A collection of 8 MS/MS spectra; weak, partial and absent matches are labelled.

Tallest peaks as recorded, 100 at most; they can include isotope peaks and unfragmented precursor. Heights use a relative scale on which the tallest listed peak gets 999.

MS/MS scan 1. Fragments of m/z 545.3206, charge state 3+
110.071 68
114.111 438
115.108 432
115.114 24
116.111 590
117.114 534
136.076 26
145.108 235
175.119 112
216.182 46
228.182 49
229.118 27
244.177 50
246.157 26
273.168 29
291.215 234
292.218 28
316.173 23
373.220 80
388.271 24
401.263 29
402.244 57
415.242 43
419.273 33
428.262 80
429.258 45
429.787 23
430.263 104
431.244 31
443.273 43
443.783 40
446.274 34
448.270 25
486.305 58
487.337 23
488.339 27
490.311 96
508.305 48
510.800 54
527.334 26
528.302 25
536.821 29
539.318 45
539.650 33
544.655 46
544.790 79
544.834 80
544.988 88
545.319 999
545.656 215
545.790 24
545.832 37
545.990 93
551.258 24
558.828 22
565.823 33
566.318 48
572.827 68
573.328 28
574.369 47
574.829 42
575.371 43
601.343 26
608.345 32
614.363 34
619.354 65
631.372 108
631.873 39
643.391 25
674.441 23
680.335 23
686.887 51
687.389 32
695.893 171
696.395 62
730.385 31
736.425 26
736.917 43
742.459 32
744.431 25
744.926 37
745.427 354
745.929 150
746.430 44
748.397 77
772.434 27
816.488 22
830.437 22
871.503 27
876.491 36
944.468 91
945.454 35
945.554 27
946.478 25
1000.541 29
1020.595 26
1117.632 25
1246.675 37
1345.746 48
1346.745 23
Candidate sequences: no peptide assigned

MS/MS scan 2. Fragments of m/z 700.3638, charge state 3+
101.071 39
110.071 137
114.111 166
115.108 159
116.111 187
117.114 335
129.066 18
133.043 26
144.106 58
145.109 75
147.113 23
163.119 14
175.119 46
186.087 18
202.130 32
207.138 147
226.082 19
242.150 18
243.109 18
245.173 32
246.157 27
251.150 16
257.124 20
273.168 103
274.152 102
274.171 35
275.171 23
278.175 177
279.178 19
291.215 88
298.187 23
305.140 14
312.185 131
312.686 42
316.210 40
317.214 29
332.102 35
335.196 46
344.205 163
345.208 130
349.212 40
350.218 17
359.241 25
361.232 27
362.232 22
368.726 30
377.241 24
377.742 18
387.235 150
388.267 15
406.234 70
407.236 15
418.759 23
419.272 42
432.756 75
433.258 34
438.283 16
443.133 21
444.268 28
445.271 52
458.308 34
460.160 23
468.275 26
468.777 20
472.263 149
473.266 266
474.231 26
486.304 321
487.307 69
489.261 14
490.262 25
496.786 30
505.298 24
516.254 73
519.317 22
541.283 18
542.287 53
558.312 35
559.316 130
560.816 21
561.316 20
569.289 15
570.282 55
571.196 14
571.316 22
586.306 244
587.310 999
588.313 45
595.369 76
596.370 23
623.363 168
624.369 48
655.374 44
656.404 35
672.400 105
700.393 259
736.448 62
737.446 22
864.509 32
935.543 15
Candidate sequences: not identified

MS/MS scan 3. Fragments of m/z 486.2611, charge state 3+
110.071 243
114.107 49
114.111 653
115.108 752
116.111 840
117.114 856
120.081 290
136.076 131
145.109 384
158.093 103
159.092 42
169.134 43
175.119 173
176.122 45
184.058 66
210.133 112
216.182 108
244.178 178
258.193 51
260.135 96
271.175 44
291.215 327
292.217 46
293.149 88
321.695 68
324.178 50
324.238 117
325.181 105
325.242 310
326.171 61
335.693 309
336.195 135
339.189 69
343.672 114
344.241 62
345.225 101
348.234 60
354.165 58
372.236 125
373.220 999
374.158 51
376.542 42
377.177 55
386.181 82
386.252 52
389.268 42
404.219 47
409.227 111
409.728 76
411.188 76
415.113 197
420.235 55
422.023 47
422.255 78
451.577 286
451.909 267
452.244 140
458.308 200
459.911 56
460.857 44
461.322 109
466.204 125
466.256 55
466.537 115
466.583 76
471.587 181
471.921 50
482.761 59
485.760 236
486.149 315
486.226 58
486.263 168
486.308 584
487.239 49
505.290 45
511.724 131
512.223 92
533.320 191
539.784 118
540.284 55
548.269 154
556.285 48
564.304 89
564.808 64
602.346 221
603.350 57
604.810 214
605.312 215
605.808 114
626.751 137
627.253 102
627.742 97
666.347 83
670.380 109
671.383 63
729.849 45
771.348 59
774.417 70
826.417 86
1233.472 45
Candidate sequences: unassigned

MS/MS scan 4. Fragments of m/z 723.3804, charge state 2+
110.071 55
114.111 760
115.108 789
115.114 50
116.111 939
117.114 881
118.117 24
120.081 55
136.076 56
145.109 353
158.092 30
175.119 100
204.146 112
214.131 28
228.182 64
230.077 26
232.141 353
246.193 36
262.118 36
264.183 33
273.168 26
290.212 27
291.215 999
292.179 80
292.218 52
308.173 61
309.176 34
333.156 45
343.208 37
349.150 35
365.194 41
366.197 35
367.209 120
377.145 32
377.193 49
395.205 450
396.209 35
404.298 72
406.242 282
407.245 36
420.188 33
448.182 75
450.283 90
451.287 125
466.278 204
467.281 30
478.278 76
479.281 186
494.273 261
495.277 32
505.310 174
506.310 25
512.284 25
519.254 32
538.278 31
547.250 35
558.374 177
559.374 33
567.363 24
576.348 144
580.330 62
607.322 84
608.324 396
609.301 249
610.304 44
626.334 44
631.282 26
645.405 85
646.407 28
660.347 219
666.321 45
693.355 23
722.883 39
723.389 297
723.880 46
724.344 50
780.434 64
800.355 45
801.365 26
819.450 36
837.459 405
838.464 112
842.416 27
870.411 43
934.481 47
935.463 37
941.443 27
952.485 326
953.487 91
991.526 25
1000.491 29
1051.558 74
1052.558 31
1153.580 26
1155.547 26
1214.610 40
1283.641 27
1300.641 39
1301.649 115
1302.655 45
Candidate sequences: {"[iTRAQ4plex]-FYTEDSPGLK[iTRAQ4plex] at M+1": "fairly confident, 90%"}
Labelled peaks: 114.111 -> tag reporter, 115.108 -> tag reporter, 115.114 -> tag reporter, 116.111 -> tag reporter, 117.114 -> tag reporter, 118.117 -> tag reporter 13C, 120.081 -> imm. F, 136.076 -> imm. Y, 145.109 -> tag ion, 264.183 -> a1, 291.215 -> y1, 292.179 -> b1, 292.218 -> y1 13C, 404.298 -> y2, 538.278 -> b3-H2O, 558.374 -> y4, 559.374 -> y4 13C, 645.405 -> y5, 646.407 -> y5 13C, 722.883 -> parent²⁺, 723.389 -> parent²⁺ 13C, 800.355 -> b5, 801.365 -> b5 13C, 1153.580 -> y9

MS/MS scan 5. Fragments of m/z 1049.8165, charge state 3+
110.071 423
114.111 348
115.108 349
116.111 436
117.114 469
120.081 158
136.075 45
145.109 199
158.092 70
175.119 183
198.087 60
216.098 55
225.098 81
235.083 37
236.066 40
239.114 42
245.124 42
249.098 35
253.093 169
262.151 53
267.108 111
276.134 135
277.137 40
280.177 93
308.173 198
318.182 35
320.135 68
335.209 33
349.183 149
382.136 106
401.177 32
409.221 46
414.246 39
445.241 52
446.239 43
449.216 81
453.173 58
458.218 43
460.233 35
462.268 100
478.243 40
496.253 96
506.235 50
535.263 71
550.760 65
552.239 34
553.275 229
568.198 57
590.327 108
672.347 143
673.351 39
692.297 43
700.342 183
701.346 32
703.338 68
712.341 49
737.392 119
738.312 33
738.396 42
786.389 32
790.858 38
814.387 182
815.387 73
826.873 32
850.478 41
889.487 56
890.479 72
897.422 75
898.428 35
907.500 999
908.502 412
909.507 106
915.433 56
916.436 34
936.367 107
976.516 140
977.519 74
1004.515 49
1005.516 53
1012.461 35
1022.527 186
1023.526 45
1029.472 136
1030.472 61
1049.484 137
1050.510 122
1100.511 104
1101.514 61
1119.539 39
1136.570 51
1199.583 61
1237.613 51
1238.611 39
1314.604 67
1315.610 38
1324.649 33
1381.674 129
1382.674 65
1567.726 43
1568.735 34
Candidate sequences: none found

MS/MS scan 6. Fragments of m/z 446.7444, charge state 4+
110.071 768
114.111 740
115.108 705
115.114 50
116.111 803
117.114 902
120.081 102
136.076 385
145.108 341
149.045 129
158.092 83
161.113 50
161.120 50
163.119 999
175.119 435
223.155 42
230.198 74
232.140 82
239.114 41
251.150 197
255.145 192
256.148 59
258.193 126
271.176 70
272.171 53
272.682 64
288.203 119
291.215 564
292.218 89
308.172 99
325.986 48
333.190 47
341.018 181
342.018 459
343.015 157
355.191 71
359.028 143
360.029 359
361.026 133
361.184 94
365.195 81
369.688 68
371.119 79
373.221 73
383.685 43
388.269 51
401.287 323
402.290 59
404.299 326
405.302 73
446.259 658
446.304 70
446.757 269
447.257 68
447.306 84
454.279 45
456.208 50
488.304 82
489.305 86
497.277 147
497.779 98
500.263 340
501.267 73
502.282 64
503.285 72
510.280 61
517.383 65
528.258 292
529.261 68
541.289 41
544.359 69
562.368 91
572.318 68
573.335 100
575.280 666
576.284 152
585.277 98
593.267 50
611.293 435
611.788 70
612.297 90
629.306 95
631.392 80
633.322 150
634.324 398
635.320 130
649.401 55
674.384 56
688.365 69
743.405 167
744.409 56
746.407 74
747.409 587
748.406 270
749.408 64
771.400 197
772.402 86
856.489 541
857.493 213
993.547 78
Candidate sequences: no reliable match

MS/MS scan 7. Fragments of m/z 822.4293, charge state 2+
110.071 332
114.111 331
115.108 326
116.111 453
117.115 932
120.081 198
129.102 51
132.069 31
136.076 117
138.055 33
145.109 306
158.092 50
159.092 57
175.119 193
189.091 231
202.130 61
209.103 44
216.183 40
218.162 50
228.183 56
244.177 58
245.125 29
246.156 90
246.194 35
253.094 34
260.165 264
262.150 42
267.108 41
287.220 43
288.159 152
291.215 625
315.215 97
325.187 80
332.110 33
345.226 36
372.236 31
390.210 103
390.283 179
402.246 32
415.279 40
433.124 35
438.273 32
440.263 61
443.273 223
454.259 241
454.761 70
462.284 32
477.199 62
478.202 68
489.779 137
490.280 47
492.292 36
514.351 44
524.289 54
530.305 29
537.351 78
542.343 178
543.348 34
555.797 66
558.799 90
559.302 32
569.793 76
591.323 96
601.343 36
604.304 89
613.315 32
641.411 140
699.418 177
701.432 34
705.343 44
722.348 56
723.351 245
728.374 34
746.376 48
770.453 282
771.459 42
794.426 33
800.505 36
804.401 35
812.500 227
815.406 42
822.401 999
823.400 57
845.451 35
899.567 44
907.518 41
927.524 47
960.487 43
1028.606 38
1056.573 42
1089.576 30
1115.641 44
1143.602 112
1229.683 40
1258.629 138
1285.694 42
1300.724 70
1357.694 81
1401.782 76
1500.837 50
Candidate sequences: unidentified

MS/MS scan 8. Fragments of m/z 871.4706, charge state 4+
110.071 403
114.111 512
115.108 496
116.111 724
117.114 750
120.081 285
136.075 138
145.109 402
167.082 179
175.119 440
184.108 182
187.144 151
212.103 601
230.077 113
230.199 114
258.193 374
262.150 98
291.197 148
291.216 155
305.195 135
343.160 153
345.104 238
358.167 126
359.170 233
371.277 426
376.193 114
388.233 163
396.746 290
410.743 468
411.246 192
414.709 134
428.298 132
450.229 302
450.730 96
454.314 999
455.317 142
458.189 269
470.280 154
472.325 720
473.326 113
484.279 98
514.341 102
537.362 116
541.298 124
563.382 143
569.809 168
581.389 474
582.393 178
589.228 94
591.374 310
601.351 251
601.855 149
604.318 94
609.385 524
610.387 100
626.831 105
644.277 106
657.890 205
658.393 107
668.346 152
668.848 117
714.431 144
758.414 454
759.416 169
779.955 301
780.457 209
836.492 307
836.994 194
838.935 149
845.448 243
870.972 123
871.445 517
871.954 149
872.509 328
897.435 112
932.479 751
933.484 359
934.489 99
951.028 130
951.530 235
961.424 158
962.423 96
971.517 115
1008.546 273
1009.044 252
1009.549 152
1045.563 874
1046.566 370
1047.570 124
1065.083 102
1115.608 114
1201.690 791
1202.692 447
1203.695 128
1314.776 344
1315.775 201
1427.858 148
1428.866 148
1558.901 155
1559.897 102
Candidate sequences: unknown

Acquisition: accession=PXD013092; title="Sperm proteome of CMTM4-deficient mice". Taxonomy: Mus musculus. Sample details: material: sperm; itraq mix: Cmtm4 knockout and wild type. Digested with trypsin. Acquired on Q Exactive.